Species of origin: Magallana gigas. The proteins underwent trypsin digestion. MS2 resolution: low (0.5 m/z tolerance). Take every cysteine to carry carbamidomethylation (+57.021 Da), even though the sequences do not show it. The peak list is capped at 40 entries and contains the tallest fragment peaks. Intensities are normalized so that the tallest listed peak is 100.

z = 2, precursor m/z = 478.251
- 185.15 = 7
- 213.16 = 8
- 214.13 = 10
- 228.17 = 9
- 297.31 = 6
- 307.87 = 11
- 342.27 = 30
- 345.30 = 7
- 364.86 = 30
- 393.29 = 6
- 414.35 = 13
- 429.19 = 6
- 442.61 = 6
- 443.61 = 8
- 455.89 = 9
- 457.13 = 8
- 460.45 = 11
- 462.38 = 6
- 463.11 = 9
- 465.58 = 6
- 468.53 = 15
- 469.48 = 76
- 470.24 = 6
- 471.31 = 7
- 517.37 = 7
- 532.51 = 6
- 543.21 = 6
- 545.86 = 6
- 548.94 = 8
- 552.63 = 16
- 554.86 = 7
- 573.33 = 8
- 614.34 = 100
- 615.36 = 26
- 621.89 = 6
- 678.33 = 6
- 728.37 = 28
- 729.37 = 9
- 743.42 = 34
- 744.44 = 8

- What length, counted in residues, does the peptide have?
  Length: 10 residues.

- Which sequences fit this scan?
  AGVNPGDLGR (prob. 0.99)

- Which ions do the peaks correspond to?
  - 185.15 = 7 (n/a)
- 213.16 = 8 (n/a)
- 214.13 = 10 (y2-H2O)
- 228.17 = 9 (b3)
- 297.31 = 6 (n/a)
- 307.87 = 11 (y6(2+))
- 342.27 = 30 (b4)
- 345.30 = 7 (y3)
- 364.86 = 30 (y7(2+))
- 393.29 = 6 (n/a)
- 414.35 = 13 (y8(2+))
- 429.19 = 6 (n/a)
- 442.61 = 6 (n/a)
- 443.61 = 8 (n/a)
- 455.89 = 9 (n/a)
- 457.13 = 8 (n/a)
- 460.45 = 11 (n/a)
- 462.38 = 6 (n/a)
- 463.11 = 9 (n/a)
- 465.58 = 6 (n/a)
- 468.53 = 15 (n/a)
- 469.48 = 76 (precursor-H2O(2+))
- 470.24 = 6 (n/a)
- 471.31 = 7 (n/a)
- 517.37 = 7 (y5)
- 532.51 = 6 (n/a)
- 543.21 = 6 (n/a)
- 545.86 = 6 (n/a)
- 548.94 = 8 (n/a)
- 552.63 = 16 (n/a)
- 554.86 = 7 (n/a)
- 573.33 = 8 (n/a)
- 614.34 = 100 (y6)
- 615.36 = 26 (y6 13C)
- 621.89 = 6 (n/a)
- 678.33 = 6 (n/a)
- 728.37 = 28 (y7)
- 729.37 = 9 (y7 13C)
- 743.42 = 34 (n/a)
- 744.44 = 8 (n/a)

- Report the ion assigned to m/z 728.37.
  m/z 728.37 is due to y7, that is, the last 7 residues (NPGDLGR), charge 1+.

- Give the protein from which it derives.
  Talin-1 (A0A8W8NQ89), residues 1861 to 1870; the same sequence is also encoded elsewhere (other genes: 4).

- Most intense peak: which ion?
  The signal at m/z 614.34 corresponds to y6, namely the last 6 residues (PGDLGR), charge 1+.